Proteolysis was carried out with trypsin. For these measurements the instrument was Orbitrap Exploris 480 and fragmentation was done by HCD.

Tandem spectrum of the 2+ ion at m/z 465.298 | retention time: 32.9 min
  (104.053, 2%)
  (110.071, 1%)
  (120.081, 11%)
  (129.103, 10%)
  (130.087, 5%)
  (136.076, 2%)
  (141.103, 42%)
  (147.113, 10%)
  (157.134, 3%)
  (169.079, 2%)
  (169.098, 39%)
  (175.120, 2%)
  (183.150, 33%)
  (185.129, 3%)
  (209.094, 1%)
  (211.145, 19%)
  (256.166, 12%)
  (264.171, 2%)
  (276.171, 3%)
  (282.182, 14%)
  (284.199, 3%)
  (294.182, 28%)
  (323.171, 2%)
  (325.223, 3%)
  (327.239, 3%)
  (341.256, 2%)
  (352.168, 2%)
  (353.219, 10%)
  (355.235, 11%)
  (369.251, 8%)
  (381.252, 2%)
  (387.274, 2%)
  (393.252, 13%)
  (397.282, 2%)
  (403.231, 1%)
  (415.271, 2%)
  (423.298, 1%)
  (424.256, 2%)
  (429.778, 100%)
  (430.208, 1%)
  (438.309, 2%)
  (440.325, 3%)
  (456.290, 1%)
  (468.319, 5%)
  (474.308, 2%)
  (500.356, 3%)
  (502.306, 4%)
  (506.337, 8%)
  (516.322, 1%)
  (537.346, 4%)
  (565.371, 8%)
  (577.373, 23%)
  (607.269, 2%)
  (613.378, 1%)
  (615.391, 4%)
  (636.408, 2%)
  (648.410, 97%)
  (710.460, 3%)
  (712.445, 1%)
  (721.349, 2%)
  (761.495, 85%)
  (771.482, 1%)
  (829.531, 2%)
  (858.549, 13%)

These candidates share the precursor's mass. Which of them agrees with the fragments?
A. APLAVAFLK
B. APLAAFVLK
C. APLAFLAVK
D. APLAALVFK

Select D (APLAALVFK).

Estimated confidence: 99%
Fragment annotation:
ion	m/z
y1	147.11
y2	294.18
y3	393.25
y4	506.34
y5	577.37
y6	648.41
y7	761.50
y7^2+	381.25
y8	858.55
y8^2+	429.78
b2	169.10
b3	282.18
b4	353.22
b5	424.26
b6	537.35
b7	636.41
y1-H2O	129.10
y1-NH3	130.09
y2-H2O	276.17
b3-H2O	264.17
a2	141.10
a4	325.22
precursor-H2O^2+	456.29
int. LA-CO	157.13
int. PL-CO	183.15
int. LA	185.13
int. PL	211.15
int. LAA	256.17
int. ALV	284.20
int. AALV	355.24
int. LAAL	369.25
int. PLAALV	565.37
F immonium	120.08